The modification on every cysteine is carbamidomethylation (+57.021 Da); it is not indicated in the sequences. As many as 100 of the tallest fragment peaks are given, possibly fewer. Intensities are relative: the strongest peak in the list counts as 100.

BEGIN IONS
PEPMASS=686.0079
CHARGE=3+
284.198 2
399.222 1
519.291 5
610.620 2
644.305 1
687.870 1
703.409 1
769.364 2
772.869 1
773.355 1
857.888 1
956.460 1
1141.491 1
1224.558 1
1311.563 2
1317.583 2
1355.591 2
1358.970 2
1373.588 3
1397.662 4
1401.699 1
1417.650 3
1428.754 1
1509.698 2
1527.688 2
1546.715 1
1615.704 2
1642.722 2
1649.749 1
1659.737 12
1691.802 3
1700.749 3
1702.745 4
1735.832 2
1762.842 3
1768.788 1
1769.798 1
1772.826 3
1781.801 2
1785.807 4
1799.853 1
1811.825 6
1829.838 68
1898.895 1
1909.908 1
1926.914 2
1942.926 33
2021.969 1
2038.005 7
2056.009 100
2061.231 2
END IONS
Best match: IIGLDQVAGMSETALPGAFK, carrying a potassium ion in place of a proton (+37.956 Da) at an undetermined site
ID confidence: strong
Next best: n/a
Taxon: Homo sapiens | Precursor neutral mass: 2055.002 Da
Peak identities: {"y5": 519.291, "y7": 703.409, "y13": 1317.583, "y15++": 772.869, "y16": 1659.737, "y17": 1772.826, "y18": 1829.838, "y18+++": 610.620, "y19": 1942.926, "b3": 284.198, "b17": 1691.802, "b18": 1762.842, "b19": 1909.908, "y15-NH3": 1527.688, "y16-NH3": 1642.722, "y18-H2O": 1811.825, "precursor": 2056.009, "internal-IGLD": 399.222}

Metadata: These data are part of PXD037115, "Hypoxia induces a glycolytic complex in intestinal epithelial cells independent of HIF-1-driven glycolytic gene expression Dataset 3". The sample analysed here came from Homo sapiens. Experimental condition: strain: Caco-2; material: cells. The enzyme used for digestion was trypsin. Acquired on Q Exactive. The peak lists were processed by MaxQuant, which moves fragments of known charge to their 1+ m/z.